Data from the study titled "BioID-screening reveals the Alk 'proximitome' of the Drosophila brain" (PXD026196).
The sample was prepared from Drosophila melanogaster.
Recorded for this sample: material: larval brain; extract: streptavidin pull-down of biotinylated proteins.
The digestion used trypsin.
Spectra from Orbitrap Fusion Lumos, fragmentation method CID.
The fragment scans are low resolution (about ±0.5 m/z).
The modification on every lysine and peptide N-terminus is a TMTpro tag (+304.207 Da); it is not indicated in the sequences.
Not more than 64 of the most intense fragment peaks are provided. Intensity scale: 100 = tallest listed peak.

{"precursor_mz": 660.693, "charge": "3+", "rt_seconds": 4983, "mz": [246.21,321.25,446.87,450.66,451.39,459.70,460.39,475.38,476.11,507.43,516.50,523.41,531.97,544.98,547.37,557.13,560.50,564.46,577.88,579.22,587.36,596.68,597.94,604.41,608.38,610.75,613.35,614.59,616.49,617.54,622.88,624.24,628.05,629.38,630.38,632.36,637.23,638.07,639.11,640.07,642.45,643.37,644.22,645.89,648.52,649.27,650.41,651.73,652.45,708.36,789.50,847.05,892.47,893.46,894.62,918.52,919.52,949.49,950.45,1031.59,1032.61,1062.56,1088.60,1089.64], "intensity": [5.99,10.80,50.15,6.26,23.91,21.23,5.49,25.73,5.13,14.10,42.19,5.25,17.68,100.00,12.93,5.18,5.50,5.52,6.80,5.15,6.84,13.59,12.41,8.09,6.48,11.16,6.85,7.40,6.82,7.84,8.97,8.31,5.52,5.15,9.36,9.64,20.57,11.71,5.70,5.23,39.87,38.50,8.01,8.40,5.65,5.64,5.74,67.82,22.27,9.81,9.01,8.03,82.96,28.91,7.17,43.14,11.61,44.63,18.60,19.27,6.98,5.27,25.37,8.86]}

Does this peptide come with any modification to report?
No, none to report.

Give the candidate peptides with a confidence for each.
IELEEIGPSADFSIR [confident, 99%]

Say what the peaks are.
{"544.98": "b7++", "892.47": "y8+", "446.87": "y8++", "949.49": "y9+", "918.52": "b5+", "516.50": "b6++", "642.45": "b3-H2O+", "893.46": "y8+ isotope", "475.38": "y9++", "1088.60": "b7+", "637.23": "y5+ or b9++", "1031.59": "b6+", "950.45": "y9+ isotope", "531.97": "y10++", "596.68": "y11++", "547.37": "b2+", "919.52": "b5+ isotope", "708.36": "y6+", "632.36": "a3+", "789.50": "b4+", "1089.64": "b7+ isotope", "847.05": "b13++", "1032.61": "b6+ isotope", "587.36": "y11-H2O++", "628.05": "b9-H2O++", "1062.56": "y10+"}

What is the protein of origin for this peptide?
Ribosome production factor 2 homolog (Non3, Q9VEB3), residues 212 to 226 (shared; other genes: 1).

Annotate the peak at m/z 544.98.
Ion b7++ is the peak at m/z 544.98: the first 7 residues (IELEEIG), charge 2+.

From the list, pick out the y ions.
y6, y8, y9, y10 and y11.